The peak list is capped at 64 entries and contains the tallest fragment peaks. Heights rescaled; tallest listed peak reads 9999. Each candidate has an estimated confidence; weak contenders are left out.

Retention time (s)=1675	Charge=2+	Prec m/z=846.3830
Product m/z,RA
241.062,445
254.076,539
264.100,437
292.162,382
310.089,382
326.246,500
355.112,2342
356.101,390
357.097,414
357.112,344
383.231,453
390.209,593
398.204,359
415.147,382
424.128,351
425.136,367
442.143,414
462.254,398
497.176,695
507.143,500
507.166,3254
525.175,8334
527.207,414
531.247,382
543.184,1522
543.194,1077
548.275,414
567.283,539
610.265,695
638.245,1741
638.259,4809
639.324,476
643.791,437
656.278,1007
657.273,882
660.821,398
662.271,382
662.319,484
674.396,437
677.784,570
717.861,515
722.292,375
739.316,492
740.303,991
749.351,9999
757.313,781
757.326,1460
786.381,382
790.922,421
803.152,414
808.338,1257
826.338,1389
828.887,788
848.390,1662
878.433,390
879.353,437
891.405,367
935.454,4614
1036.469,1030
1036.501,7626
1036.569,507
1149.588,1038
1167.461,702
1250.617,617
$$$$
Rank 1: C[Pyro-carbamidomethyl]PNSTITSVSNSASQR [75%]; or anything else [25%]
Observed mass: 1690.751 Da
Fragment annotation: 390.209: y3; 548.275: y5; 662.319: y6; 749.351: y7; 935.454: y9; 1036.501: y10; 1149.588: y11; 1250.617: y12; 241.062: b2; 355.112: b3; 442.143: b4; 543.184: b5; 656.278: b6; 757.313: b7; 531.247: y5-NH3; 660.821: y13-NH3++; 424.128: b4-H2O; 525.175: b5-H2O; 638.259: b6-H2O; 739.316: b7-H2O; 740.303: b7-NH3; 826.338: b8-H2O

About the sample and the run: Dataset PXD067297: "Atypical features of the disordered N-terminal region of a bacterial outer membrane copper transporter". The sample was taken from Caulobacter vibrioides NA1000. Proteins were subjected to digestion with trypsin. Run on timsTOF Pro.